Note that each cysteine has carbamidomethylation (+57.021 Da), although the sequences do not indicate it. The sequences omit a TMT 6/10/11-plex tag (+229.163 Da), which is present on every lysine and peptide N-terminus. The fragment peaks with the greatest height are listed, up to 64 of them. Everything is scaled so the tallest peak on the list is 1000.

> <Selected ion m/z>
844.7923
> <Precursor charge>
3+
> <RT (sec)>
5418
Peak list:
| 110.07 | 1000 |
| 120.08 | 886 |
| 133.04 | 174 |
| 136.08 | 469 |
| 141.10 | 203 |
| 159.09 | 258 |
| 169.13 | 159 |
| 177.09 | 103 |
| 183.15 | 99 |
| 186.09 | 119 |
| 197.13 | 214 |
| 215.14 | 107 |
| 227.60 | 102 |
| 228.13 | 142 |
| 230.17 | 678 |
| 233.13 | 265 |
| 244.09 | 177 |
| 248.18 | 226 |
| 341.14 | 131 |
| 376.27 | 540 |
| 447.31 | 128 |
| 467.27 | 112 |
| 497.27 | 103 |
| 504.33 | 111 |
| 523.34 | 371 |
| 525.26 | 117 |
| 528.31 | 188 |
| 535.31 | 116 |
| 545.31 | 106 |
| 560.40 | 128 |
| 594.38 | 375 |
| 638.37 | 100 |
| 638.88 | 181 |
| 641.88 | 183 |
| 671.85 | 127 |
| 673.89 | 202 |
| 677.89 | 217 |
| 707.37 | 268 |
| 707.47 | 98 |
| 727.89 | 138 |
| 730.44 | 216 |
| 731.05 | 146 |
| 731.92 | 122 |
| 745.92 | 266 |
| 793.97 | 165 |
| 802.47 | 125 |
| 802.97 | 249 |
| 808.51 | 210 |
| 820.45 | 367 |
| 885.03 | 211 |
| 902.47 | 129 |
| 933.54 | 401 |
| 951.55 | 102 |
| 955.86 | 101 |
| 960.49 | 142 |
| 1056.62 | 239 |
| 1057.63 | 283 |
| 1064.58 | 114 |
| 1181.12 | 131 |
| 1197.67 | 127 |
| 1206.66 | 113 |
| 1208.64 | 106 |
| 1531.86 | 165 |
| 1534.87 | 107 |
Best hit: WQYLLMAAEPYETIAFK (99%)
Modified residues: only the fixed ones; Calculated monoisotopic mass: 2531.3540 Da; Backbone bonds with an ion: 11 of 16; Protein: Splicing factor 3A subunit 2 (Sf3a2, Q62203); Neutral mass: 2531.355 Da
What each peak is:
- 376.27: y1
- 523.34: y2
- 594.38: y3
- 707.47: y4
- 808.51: y5
- 1197.67: y8
- 707.37: b3
- 820.45: b4
- 933.54: b5
- 1064.58: b6
- 1206.66: b8
- 120.08: imm. F
- 136.08: imm. Y
- 159.09: imm. W
- 230.17: intact tag

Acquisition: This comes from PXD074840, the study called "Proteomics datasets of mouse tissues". This sample is of Mus musculus origin. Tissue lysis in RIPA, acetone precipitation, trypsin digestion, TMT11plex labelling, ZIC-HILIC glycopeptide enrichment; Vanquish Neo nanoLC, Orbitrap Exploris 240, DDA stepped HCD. Sample conditions: strain: C57BL/6N; sex: male and female mixed in TMT set. Protease: trypsin. The fragmentation method was HCD, and the measurements were made on Orbitrap Exploris 240.